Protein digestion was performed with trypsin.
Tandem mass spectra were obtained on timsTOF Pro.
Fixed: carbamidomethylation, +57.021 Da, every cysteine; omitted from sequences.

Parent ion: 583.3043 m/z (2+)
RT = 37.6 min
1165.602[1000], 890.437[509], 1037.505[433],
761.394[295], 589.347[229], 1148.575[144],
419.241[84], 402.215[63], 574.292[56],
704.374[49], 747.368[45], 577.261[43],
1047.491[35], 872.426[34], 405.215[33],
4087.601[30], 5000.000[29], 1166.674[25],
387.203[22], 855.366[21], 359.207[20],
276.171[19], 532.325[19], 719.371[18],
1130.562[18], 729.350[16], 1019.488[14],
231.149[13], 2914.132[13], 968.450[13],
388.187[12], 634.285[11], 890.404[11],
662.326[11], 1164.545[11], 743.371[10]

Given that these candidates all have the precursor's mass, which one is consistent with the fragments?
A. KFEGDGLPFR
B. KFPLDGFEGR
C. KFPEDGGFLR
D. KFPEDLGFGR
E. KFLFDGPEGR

A, which is KFEGDGLPFR. How many b and y ions does each candidate match? 12 for A, 3 for B, 3 for C, 3 for D and 3 for E.

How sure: confident, 99%
Fragment ions:
276.171 b2
387.203 b3-H2O
388.187 b3-NH3
402.215 y3-NH3
405.215 b3
419.241 y3
532.325 y4
577.261 b5
589.347 y5
634.285 b6
704.374 y6
719.371 a7
747.368 b7
761.394 y7
872.426 y8-H2O
890.437 y8
1019.488 y9-H2O
1037.505 y9
1165.602 prec